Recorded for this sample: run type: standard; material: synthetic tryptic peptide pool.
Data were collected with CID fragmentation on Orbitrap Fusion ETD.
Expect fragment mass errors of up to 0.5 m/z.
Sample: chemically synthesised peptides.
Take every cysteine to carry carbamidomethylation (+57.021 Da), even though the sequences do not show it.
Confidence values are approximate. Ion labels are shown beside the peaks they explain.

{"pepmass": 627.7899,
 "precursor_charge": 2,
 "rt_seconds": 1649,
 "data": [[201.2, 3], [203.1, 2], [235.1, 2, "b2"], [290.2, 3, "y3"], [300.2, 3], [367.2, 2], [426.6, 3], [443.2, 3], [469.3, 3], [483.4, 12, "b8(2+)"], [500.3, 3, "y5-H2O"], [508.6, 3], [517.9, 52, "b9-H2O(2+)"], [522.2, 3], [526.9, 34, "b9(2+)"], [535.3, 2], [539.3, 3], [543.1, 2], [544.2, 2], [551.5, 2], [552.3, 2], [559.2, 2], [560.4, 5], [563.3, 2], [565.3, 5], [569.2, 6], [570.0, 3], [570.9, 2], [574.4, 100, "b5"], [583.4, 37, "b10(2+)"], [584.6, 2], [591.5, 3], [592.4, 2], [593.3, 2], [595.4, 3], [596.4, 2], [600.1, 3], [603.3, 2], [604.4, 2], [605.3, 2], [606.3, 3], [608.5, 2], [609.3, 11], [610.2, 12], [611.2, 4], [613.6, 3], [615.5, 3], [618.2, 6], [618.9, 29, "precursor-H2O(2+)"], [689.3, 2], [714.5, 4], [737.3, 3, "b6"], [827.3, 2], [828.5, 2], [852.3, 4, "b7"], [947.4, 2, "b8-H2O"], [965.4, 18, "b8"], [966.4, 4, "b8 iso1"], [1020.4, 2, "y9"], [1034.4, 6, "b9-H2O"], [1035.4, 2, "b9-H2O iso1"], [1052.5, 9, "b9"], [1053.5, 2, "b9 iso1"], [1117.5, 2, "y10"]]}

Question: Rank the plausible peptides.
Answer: {"HPSHDYDISLA": "almost certain"}

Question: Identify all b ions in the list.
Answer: b2, b5, b6, b7, b8, b9 and b10.

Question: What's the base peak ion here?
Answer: The signal at m/z 574.4 corresponds to b5, namely the first 5 residues (HPSHD), charge 1+.

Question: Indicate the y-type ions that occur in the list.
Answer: y3, y9 and y10.